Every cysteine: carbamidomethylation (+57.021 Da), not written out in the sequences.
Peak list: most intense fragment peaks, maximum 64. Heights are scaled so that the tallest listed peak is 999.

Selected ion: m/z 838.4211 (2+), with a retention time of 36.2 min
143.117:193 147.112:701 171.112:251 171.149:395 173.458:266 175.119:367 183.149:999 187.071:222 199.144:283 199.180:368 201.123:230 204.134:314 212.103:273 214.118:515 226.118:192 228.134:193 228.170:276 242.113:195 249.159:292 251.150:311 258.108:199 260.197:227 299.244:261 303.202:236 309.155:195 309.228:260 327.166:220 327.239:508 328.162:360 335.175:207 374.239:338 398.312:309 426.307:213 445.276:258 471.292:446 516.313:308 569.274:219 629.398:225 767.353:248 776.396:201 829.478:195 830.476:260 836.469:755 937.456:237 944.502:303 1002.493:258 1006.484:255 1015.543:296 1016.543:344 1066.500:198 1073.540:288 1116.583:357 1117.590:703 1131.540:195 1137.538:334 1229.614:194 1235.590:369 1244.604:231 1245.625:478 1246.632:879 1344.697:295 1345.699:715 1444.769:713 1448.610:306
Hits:
* VNNLTQTELAEQMGK: 0.90
PTMs: none
Elemental formula: C69H118N20O26S
Precursor error: +1.8 ppm
Cleavages seen: 8 of 14
Precursor neutral mass: 1674.828 Da
Identified fragments:
y1+: 147.112
y2+: 204.134
y3+: 335.175
y7+: 776.396
y9+: 1006.484
y11+: 1235.590
b2+: 214.118
b3+: 328.162

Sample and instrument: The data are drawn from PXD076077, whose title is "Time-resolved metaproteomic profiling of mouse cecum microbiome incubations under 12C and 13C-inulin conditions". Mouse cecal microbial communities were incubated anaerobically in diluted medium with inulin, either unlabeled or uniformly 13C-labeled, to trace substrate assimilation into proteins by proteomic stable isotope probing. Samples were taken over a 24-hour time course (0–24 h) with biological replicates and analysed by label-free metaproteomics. Digestion: trypsin. Tandem mass spectra were obtained on Orbitrap Fusion by means of HCD fragmentation.